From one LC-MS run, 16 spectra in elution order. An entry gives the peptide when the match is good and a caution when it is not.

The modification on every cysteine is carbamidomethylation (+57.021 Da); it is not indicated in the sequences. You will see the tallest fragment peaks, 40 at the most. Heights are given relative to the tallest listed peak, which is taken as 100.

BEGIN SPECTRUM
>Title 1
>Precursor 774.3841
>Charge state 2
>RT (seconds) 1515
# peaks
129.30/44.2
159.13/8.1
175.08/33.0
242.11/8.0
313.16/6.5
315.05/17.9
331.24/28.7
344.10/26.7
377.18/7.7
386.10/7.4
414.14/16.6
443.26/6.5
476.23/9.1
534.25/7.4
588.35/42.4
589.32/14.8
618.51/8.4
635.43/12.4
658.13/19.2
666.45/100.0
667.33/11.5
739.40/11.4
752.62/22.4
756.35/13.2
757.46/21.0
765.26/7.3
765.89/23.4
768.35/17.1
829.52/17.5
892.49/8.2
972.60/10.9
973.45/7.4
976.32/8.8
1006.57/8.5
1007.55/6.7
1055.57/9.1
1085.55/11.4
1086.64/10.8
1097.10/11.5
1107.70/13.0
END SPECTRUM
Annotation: y(1) = 175.08; y(2)-H2O = 313.16; y(2) = 331.24; b(3) = 377.18; b(4) = 476.23; y(11)++ = 666.45; prec-H2O++ = 765.26; y(7)-NH3 = 829.52; y(9)-NH3 = 1055.57; b(10)-NH3 = 1085.55
Leading candidate: TDCVIIQSQGDRR - secure

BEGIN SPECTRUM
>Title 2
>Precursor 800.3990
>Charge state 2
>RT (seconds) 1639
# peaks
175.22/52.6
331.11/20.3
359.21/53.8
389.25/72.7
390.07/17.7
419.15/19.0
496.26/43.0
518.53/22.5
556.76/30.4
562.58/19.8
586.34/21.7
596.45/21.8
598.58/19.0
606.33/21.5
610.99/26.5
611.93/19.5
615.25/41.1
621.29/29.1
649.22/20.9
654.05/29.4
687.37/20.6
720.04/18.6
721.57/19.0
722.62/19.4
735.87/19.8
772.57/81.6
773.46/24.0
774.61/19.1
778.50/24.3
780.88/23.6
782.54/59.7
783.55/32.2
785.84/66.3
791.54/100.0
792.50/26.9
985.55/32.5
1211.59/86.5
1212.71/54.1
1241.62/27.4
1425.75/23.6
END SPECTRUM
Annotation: y(1) = 175.22; y(3) = 359.21; b(3) = 389.25; b(3) isotope = 390.07; b(12)++ = 556.76; y(13)++ = 606.33; b(5) = 615.25; b(13)++ = 621.29; prec-H2O++ = 791.54; y(11) = 985.55; y(13) = 1211.59; y(13) isotope = 1212.71; b(13) = 1241.62; b(15) = 1425.75
Leading candidate: MTRPEAGGPSGAEALR - probable

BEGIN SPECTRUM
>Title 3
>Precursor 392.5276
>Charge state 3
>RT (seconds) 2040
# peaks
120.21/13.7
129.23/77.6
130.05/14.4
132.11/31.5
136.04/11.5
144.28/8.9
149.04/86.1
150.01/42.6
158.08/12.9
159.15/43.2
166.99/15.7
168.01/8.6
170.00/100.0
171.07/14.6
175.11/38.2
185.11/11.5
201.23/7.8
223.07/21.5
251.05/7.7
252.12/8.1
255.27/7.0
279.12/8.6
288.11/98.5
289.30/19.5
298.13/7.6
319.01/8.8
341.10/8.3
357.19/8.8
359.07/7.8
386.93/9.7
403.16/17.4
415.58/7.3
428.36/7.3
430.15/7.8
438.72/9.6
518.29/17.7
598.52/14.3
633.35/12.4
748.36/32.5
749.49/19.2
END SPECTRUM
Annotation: y(1)-NH3 = 158.08; immonium W = 159.15; y(1) = 175.11; y(2) = 288.11; y(3) = 403.16; b(3) = 428.36; y(7)++ = 438.72; y(4) = 518.29; y(5) = 633.35; y(6) = 748.36; y(6) isotope = 749.49
Leading candidate: WLKDDDDLR - secure

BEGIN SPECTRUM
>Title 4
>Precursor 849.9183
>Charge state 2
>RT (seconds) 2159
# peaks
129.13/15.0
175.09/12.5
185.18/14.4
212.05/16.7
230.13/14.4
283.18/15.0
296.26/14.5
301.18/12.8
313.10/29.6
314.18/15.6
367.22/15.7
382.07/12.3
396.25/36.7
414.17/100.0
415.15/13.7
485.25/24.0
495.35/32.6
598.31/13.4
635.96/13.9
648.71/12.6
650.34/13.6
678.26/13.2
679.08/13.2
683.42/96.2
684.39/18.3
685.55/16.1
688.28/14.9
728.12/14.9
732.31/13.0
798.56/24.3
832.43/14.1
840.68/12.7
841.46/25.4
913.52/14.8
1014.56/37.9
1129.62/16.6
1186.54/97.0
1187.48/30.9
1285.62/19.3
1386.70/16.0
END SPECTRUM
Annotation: y(1) = 175.09; b(2) = 185.18; b(3)-NH3 = 296.26; b(3) = 313.10; b(4)-H2O or y(4)-H2O = 396.25; b(4) or y(4) = 414.17; y(5) = 485.25; b(5)-H2O = 495.35; y(7) = 683.42; y(7) isotope = 684.39; y(8) = 798.56; y(9) = 913.52; y(10) = 1014.56; y(11) = 1129.62; y(12) = 1186.54; y(12) isotope = 1187.48; y(13) or b(13) = 1285.62; y(14) = 1386.70
Leading candidate: LAQTVGDTDDPTAPAAR - secure

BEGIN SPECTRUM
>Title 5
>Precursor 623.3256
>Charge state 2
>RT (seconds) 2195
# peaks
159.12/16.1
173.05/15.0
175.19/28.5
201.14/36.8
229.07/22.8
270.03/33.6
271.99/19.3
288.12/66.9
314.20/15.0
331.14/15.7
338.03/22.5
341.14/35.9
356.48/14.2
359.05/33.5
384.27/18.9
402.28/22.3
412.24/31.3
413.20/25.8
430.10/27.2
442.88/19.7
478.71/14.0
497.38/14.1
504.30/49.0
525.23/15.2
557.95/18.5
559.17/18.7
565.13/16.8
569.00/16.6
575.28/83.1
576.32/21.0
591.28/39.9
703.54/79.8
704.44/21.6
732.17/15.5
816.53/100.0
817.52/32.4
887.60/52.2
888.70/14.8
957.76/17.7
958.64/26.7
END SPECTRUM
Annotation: b(2) = 159.12; y(1) = 175.19; b(3)-H2O or y(2)-H2O = 270.03; b(3) or y(2) = 288.12; a(4) = 331.14; b(4)-H2O = 341.14; b(4) = 359.05; a(5) = 402.28; b(5)-H2O = 412.24; b(5) = 430.10; y(4) = 504.30; b(6)-H2O = 525.23; y(5) = 575.28; y(5) isotope = 576.32; y(6) = 703.54; y(6) isotope = 704.44; y(7) = 816.53; y(7) isotope = 817.52; y(8) = 887.60; y(8) isotope = 888.70; y(9) or b(10) = 958.64
Leading candidate: ASEAALQASELR - secure

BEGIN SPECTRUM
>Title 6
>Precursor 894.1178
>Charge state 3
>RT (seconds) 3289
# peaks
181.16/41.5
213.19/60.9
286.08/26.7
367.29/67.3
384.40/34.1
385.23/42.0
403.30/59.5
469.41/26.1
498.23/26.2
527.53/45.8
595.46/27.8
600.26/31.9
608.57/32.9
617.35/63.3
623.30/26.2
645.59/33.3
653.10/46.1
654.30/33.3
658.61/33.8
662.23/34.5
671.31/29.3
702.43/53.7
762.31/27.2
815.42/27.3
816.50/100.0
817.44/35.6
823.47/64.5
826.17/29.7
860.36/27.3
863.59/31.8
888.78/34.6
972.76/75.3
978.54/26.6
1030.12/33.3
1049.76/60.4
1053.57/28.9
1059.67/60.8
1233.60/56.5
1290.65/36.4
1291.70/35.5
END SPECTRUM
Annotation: y(2)-H2O = 286.08; b(7)++ = 384.40; y(3) = 403.30; b(10)++ = 527.53; y(12)++ = 623.30; b(13)-H2O++ = 653.10; b(13)++ = 662.23; y(13)-H2O++ or y(13)-NH3++ = 671.31; y(7) = 816.50; y(7) isotope = 817.44; y(9) = 972.76; b(10) = 1053.57; y(10) = 1059.67
Leading candidate: QIAM[Oxidation]HVAATNPTALDASGVDQAVVER - probable

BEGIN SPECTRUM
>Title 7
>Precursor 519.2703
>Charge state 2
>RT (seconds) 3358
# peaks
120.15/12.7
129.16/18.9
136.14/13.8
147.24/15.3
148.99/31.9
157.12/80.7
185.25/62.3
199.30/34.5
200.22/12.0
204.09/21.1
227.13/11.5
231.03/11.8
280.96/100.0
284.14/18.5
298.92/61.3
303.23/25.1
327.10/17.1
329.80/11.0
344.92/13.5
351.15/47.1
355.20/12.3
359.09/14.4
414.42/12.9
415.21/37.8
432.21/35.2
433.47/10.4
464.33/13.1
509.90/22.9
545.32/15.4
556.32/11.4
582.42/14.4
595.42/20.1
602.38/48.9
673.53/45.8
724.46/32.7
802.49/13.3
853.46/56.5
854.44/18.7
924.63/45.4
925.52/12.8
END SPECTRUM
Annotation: immonium F = 120.15; y(1)-H2O = 129.16; y(1) = 147.24; a(2) = 157.12; b(2) = 185.25; y(2) = 204.09; y(3) = 351.15; y(4) = 464.33; b(5)-H2O = 556.32; y(5) = 595.42; y(6) = 724.46; y(7) = 853.46; y(7) isotope = 854.44; y(8) = 924.63; y(8) isotope = 925.52
Leading candidate: IAEEMIFGK - secure

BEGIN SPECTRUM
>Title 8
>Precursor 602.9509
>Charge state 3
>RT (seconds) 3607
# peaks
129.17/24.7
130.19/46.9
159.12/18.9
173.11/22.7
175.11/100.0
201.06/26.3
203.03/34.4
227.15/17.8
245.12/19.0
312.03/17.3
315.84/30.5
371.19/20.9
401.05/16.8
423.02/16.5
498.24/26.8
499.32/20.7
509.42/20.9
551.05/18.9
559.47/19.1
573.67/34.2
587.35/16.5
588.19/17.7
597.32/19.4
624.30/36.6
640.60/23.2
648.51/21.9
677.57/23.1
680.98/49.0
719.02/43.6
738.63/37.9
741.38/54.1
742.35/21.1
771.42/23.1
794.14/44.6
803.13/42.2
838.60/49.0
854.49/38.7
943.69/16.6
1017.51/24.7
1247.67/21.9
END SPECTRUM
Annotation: y(1) = 175.11; b(2) = 203.03; y(6)++ = 371.19; y(8)++ = 509.42; y(14)+++ = 559.47; y(9)++ = 573.67; y(5)-NH3 = 587.35; prec-H2O+++ = 597.32; y(10)++ = 624.30; y(11)++ = 680.98; y(12)++ = 738.63; y(6) = 741.38; y(6) isotope = 742.35; y(13)++ = 803.13; y(14)++ = 838.60; y(7) = 854.49; y(8) = 1017.51; y(10) = 1247.67
Leading candidate: MAEDLTEYLHENSVR - secure

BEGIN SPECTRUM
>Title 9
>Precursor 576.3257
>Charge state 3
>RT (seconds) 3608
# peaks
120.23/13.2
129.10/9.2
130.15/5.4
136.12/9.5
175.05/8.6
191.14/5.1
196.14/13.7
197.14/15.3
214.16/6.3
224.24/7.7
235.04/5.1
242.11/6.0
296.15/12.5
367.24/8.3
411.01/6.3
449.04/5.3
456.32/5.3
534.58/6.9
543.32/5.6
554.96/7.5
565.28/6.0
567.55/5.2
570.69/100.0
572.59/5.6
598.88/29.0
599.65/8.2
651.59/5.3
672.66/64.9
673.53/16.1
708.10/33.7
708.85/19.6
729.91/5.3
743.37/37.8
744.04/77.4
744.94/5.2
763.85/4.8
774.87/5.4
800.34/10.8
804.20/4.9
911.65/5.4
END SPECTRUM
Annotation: immonium F = 120.23; y(1) = 175.05; a(2) = 214.16; b(2)-H2O = 224.24; b(2) = 242.11; b(3)-NH3 = 296.15; b(4)-NH3 = 367.24; y(8)++ = 456.32; prec-H2O+++ = 570.69; y(10)++ = 598.88; y(11)++ = 672.66; y(12)++ = 708.10; y(13)++ = 743.37; y(14)++ = 800.34; y(8) = 911.65
Leading candidate: QLAAFERPNGLLIER - secure

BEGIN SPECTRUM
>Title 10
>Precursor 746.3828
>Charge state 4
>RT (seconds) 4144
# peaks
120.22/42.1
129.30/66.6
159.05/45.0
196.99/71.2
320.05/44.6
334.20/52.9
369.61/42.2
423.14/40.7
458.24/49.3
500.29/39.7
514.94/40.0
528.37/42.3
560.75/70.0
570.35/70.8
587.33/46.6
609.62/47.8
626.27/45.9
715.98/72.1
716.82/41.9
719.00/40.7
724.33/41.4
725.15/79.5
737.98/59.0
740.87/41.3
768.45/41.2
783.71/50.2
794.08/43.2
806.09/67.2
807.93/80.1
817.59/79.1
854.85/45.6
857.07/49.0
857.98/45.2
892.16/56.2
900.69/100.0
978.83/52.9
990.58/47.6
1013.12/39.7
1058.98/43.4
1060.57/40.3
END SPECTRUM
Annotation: b(7)++ = 334.20; b(6) = 570.35; y(7) = 817.59; y(15)++ = 857.07; y(16)++ = 900.69; y(18)++ = 978.83; y(19)++ = 1058.98; y(9) = 1060.57
Leading candidate: AKEAGLPVTCGVSVNNLVLNEGDIGHYR - probable

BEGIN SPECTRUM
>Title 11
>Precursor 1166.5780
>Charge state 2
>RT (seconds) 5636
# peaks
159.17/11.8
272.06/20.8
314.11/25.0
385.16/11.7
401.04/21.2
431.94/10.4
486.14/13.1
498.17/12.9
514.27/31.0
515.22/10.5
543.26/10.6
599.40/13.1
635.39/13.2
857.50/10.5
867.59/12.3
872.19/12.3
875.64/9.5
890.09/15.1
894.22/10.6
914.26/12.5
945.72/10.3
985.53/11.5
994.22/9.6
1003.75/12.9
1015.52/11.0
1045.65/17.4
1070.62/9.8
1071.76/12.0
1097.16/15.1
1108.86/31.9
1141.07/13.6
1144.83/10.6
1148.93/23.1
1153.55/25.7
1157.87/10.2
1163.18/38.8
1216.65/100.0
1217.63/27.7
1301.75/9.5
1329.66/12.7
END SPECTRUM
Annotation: b(3) = 272.06; b(4) = 401.04; a(5) = 486.14; b(5) = 514.27; b(5) isotope = 515.22; a(6) = 599.40; y(5) = 635.39; b(9)-H2O = 985.53; b(9) = 1003.75; prec-H2O++ = 1157.87; y(10) = 1216.65; y(10) isotope = 1217.63; y(11) = 1329.66
Leading candidate: AEAEIIQTFLPQQLDEAEMR - probable

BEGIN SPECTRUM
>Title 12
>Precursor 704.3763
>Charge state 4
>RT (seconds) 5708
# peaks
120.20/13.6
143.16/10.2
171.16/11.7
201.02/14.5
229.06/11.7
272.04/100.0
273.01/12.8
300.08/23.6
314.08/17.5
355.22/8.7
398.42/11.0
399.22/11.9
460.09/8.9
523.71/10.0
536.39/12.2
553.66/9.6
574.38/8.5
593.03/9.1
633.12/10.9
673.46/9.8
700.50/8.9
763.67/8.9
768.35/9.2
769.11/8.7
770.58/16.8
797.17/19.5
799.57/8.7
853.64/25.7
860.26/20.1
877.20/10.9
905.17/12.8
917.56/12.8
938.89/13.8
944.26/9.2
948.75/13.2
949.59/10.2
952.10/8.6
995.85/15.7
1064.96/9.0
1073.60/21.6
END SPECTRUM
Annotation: immonium F = 120.20; a(2) = 143.16; b(2) = 171.16; y(2) = 272.04; b(3) = 300.08; b(4) = 399.22; y(14)++ = 768.35; y(15)++ = 797.17; y(16)++ = 853.64; y(18)++ = 938.89; y(9) = 944.26; y(19)++ = 995.85; b(20)++ = 1064.96
Leading candidate: VAEVLEALNGLLGPHIFPEKADGGDPR - probable

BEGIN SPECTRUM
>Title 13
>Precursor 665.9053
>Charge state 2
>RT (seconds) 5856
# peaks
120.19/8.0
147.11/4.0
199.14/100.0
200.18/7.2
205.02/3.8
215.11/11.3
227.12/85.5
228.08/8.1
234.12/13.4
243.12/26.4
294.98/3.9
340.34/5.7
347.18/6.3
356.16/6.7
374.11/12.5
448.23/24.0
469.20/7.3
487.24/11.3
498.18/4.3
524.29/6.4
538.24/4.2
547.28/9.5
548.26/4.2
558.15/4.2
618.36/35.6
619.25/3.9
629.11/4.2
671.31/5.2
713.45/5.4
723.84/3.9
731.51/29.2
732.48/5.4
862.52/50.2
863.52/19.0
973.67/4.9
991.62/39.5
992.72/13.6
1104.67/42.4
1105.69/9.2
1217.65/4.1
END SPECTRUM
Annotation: y(1) = 147.11; a(2) = 199.14; b(2) = 227.12; y(2) = 234.12; b(3) = 340.34; y(3) = 347.18; y(4) = 448.23; b(4) = 469.20; y(9)-H2O++ = 487.24; y(5) = 547.28; y(5) isotope = 548.26; y(6) = 618.36; y(6) isotope = 619.25; y(7) = 731.51; y(7) isotope = 732.48; y(8) = 862.52; y(8) isotope = 863.52; y(9) = 991.62; y(9) isotope = 992.72; y(10) = 1104.67; y(10) isotope = 1105.69; y(11) = 1217.65
Leading candidate: ILIEMLAVTLSK - secure

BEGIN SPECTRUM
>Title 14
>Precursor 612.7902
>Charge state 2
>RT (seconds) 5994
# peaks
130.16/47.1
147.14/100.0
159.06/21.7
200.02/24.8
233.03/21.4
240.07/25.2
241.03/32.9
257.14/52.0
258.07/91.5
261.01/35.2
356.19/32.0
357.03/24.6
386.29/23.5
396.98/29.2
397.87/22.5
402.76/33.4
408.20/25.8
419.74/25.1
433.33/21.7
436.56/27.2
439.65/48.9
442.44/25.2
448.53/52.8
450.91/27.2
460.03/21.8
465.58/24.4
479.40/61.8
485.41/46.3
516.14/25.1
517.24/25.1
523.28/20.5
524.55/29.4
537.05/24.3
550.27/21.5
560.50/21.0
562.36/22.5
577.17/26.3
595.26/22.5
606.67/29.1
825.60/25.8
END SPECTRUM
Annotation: y(1) = 147.14; immonium W = 159.06; a(2) = 233.03; y(2)-H2O = 257.14; b(2) = 261.01; b(3) = 408.20; y(5) = 516.14; b(4) = 523.28
Leading candidate: M[Oxidation]LFDWLGAQQ - secure

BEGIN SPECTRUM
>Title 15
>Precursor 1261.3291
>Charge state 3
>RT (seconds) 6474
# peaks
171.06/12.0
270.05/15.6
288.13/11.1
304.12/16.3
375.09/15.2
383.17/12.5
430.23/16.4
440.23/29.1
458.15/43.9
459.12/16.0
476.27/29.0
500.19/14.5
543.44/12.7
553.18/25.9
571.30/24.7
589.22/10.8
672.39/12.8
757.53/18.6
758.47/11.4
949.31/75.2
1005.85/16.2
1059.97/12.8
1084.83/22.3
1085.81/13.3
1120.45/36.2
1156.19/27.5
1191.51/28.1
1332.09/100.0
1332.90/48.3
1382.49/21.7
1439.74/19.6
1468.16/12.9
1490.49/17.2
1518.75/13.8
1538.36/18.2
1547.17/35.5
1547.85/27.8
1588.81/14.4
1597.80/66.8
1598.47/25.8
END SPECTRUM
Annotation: b(2)-H2O = 171.06; b(3) = 304.12; b(4) = 375.09; y(4) = 430.23; b(5)-H2O = 458.15; b(5)-H2O isotope = 459.12; b(5) = 476.27; b(6)-H2O = 571.30; b(6) = 589.22; b(7)-H2O = 672.39; y(7) = 757.53; y(7) isotope = 758.47; y(17)++ = 949.31; y(18)++ = 1005.85; y(20)++ = 1084.83; b(12) or y(21)++ = 1120.45; y(23)++ = 1191.51; y(26)++ = 1332.09; y(27)++ = 1382.49; y(28)++ = 1439.74; y(30)++ = 1518.75; y(31)++ = 1547.17; y(32)-NH3++ or y(32)-H2O++ = 1588.81; y(32)++ or b(18)-NH3 = 1597.80
Leading candidate: STDATITGGTNTPALAAASAIPAEEIDRLTDDIVVALK - probable

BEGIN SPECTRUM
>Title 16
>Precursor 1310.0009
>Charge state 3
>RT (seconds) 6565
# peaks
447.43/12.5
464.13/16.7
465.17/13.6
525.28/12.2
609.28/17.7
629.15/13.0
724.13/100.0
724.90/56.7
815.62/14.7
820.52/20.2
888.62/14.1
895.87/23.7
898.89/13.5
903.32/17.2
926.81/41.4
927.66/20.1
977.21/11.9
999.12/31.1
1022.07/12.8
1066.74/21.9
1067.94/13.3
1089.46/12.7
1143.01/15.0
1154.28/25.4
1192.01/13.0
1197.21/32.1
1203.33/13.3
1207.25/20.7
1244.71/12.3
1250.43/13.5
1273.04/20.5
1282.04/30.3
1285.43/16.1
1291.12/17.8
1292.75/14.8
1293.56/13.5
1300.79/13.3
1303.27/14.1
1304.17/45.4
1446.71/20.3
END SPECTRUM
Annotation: y(4) = 464.13; y(13)++ = 724.13; y(8) = 820.52; b(8) = 888.62; b(21)++ = 1089.46; y(23)++ = 1192.01; b(12) = 1300.79; prec-H2O+++ = 1304.17; y(13) = 1446.71
Leading candidate: YVRPSGLDIVSLVFSDASAAQGFTPPVWFGAEVTTDK - uncertain

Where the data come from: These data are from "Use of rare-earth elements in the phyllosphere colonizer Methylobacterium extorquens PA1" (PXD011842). Species sampled: Methylorubrum extorquens PA1. Sample conditions: strain: PA1; material: bacterial cells. Proteolysis was carried out with trypsin. Peptides were fragmented with HCD and the spectra were recorded on Orbitrap Fusion. The fragment scans are low resolution (about ±0.5 m/z).